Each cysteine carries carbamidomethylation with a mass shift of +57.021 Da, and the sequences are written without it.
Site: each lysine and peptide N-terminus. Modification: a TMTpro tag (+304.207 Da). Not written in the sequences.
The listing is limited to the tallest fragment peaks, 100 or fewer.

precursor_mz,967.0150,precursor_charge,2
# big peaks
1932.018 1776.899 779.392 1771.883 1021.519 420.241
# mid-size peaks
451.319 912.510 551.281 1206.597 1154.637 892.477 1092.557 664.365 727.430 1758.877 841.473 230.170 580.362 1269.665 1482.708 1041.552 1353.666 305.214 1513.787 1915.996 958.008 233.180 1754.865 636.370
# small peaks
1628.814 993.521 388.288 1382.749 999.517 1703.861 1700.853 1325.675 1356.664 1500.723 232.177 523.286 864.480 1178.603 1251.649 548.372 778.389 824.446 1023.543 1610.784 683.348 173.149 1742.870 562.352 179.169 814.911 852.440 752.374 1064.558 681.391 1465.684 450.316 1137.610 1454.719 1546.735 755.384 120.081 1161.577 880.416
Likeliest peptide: DMIDLEANFEK
Conf.: 99%
Could also be: none close
Error: -0.3 ppm
Share of listed intensity explained: 58%
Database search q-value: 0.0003
From protein: V-type proton ATPase 116 kDa subunit a 1 (Atp6v0a1, P25286)
Position in protein: 93-103
Protein's organism: Rattus norvegicus
Measured neutral mass: 1932.015 Da
Order not fixed by the main ion series: none
Assigned peaks:
* 779.392 = b4
* 1021.519 = b6
* 420.241 = b1
* 451.319 = y1
* 912.510 = y5
* 551.281 = b2
* 1206.597 = b8
* 1154.637 = y7
* 892.477 = b5
* 1092.557 = b7
* 664.365 = b3
* 727.430 = y3
* 841.473 = y4
* 580.362 = y2
* 1269.665 = y8
* 1482.708 = b10
* 1041.552 = y6
* 1353.666 = b9
* 305.214 = cleaved tag
* 1513.787 = y10
* 958.008 = parent-H2O++
* 636.370 = a3
* 993.521 = a6
* 1382.749 = y9
* 1325.675 = a9
* 523.286 = a2
* 864.480 = a5
* 1178.603 = a8
* 1251.649 = y8-H2O
* 824.446 = y4-NH3
* 1023.543 = y6-H2O
* 562.352 = y2-H2O
* 1064.558 = a7
* 1465.684 = b10-NH3
* 1137.610 = y7-NH3
* 1454.719 = a10
* 120.081 = F immonium

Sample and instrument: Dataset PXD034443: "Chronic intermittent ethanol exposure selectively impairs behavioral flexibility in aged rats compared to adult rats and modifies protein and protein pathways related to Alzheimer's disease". Derived from Rattus norvegicus. Sample conditions: material: hippocampus; time: young adult (8 weeks old at start); tmt mix: ethanol gavage and water gavage rats; fraction: 20. Peptides were produced with trypsin as the protease. The spectra were recorded on Q Exactive HF.